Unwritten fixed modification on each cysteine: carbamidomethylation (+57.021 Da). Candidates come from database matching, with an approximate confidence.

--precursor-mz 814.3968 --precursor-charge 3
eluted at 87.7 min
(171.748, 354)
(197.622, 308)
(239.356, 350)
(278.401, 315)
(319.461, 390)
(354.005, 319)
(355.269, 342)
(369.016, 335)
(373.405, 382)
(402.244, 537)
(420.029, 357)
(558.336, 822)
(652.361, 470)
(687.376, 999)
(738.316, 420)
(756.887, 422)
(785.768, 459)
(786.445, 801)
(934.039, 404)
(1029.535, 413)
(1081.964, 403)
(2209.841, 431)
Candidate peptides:
1) VLAVNGVGEAEDEEDQVEGVQVR - uncertain, 60%
2) something else - uncertain, 40%
Precursor neutral mass: 2440.169 Da
Interpreted peaks:
402.244 → y3
558.336 → y5
687.376 → y6
786.445 → y7
1029.535 → y9

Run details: Source organism: Sparus aurata. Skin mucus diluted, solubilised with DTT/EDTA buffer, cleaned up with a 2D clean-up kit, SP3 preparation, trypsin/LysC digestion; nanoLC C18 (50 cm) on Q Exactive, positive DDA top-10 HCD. Sample details: material: skin mucus; treatment: hypoxia. Proteolysis: trypsin. Data acquired on Q Exactive.